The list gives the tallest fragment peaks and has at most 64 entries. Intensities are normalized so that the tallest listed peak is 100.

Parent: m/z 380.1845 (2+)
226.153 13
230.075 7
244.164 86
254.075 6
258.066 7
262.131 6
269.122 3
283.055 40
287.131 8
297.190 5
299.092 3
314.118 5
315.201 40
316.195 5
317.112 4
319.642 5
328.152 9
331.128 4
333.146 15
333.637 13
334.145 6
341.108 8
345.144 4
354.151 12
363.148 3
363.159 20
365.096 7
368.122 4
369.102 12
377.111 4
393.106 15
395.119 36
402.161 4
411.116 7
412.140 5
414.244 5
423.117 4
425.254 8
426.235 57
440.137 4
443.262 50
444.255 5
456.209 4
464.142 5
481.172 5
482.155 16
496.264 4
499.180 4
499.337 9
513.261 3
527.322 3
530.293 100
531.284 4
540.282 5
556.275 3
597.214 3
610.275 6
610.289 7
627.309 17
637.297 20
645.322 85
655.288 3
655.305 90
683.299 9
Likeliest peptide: NDSQAPK
Certainty: 0.98
Molecular formula: C30H50N10O13
Calculated monoisotopic mass: 758.3559 Da
Mass error: -1.9 ppm
Backbone bonds with an ion: 5 of 6
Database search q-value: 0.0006
Measured neutral mass: 758.354 Da
Fragment ions: y2 +PK = 244.164; y3 +A = 315.201; y4 +Q = 443.262; y5 +S = 530.293; y6 +D = 645.322; b2 +ND = 230.075; b3 +S = 317.112; y2-H2O = 226.153; y3-H2O = 297.190; y4-H2O = 425.254; y4-NH3 = 426.235; y5-NH3 = 513.261; y6-H2O = 627.309; b5-NH3 = 499.180; internal DSQA = 402.161

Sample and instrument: Organism(s): Candidatus Lokiarchaeum ossiferum. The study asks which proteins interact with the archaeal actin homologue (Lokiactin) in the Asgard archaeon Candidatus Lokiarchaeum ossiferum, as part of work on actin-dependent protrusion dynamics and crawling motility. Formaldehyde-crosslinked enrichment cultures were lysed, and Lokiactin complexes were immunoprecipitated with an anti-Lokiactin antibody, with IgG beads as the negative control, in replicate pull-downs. Sample conditions: material: formaldehyde-crosslinked cell lysate; treatment: anti-Lokiactin antibody pull-down; extract: immunoprecipitation, on-bead digest. The digesting enzyme was trypsin. The measurements were made on timsTOF HT.